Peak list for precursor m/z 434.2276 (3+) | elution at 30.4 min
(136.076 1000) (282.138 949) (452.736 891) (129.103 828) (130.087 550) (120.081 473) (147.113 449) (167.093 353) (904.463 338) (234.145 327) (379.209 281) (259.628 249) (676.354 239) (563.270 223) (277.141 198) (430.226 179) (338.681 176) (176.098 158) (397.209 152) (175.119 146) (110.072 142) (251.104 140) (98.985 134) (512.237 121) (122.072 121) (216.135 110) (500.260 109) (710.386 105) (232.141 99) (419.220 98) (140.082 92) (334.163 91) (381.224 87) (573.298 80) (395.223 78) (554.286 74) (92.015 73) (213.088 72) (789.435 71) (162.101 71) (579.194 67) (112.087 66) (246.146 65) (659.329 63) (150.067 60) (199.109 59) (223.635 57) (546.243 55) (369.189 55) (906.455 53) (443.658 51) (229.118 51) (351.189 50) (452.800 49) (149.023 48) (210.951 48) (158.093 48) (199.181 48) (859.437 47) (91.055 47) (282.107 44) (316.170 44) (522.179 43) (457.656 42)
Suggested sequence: [+57.0215]-HRPDLIDYSK (prob. 45%); alternatively H[+57.0215]RPDLIDYSK (prob. 25%)
Positional isomers that this scan does not fully resolve.
Measured neutral mass: 1299.661 Da
Assigned peaks (top candidate):
mz,ion
147.113,y1
234.145,y2
397.209,y3
199.109,y3^2+
512.237,y4
351.189,b2
176.098,b2^2+
563.270,b4
282.138,b4^2+
676.354,b5
338.681,b5^2+
789.435,b6
395.223,b6^2+
904.463,b7
452.736,b7^2+
129.103,y1-H2O
130.087,y1-NH3
216.135,y2-H2O
334.163,b2-NH3
546.243,b4-NH3
659.329,b5-NH3
167.093,a1
213.088,int(PD)
229.118,int(DL)
251.104,int(YS)
369.189,int(RPD)
554.286,int(PDLID)
110.072,H immonium
112.087,R-NH3 immonium
136.076,Y immonium

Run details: organism=Sus scrofa domesticus. Experimental condition: material: decellularized heart extracellular matrix hydrogel. The digest was prepared with trypsin. Recorded with HCD fragmentation (instrument: Q Exactive HF).